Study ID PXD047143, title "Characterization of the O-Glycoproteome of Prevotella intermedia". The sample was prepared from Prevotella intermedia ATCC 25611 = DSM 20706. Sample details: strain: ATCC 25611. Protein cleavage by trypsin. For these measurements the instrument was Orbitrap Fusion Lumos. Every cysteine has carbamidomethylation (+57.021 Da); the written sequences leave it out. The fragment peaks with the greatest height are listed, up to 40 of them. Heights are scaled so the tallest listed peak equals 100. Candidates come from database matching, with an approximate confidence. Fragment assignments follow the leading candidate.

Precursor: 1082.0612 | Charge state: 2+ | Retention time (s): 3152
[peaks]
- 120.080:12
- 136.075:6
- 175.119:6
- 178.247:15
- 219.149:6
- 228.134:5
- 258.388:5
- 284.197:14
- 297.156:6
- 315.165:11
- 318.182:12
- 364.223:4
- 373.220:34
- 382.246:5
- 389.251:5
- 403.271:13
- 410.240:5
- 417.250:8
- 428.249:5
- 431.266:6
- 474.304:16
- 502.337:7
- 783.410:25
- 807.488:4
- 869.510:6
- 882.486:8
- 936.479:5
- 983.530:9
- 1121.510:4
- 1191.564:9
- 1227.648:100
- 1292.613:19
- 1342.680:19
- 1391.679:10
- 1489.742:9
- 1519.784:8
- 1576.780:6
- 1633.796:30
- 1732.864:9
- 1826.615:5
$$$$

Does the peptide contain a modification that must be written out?
No, none.

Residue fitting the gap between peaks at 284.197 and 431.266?
The difference is 147.069, which corresponds to phenylalanine (F), residue mass 147.068.

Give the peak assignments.
175.119	y1 +R
474.304	y4 +SIV
783.410	y7 +GHD
882.486	y8 +V
983.530	y9 +T
1227.648	y11 +PF
1342.680	y12 +D
1489.742	y13 +F
1576.780	y14 +S
1633.796	y15 +G
1732.864	y16 +V
284.197	b3 +IGL
431.266	b4 +F
936.479	b9
403.271	a4
318.182	int. GLF
417.250	int. GLFV
120.080	imm. F

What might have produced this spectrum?
IGLFVGSFDPFTVGHDSIVR
Reliability: 99%
Probably mixed in: LNSLVDKVTAELENFDPTR (2+), giving b2 228.134, b3 315.165, y3 373.220, b4 428.249, b8 869.510, y10 1191.564, y11 1292.613, y12 1391.679, y13 1519.784